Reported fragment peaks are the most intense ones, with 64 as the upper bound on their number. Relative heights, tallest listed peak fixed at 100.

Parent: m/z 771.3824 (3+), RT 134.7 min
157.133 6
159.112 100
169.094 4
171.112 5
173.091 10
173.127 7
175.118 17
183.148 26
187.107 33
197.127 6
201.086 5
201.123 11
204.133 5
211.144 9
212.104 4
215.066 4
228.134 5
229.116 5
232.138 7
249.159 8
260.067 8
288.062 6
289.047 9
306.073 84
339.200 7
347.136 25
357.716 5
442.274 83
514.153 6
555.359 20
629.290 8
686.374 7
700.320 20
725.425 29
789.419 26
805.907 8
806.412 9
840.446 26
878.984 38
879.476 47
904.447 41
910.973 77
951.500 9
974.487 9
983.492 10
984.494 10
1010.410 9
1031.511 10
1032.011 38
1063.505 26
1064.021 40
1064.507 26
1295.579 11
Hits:
1) SVC[Carbamidomethyl]EPLQTGITSIDSM[Oxidation]IPIGR with a sodium ion in place of a proton (+21.982 Da) (unlocalised) | 0.40
Assigned peaks: [(159.112, "a2"), (442.274, "y4"), (904.447, "y8"), (187.107, "b2"), (725.425, "y7-CH4SO"), (1063.505, "y19++"), (840.446, "y8-CH4SO"), (789.419, "y7"), (347.136, "b3"), (555.359, "y5"), (175.118, "y1"), (1295.579, "b12"), (1031.511, "y19-CH4SO++"), (983.492, "y18++"), (974.487, "y18-H2O++"), (339.200, "internal-PLQ"), (232.138, "y2"), (169.094, "b2-H2O")]

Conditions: The protein sample was treated with trypsin for digestion. Acquisition instrument: Q Exactive.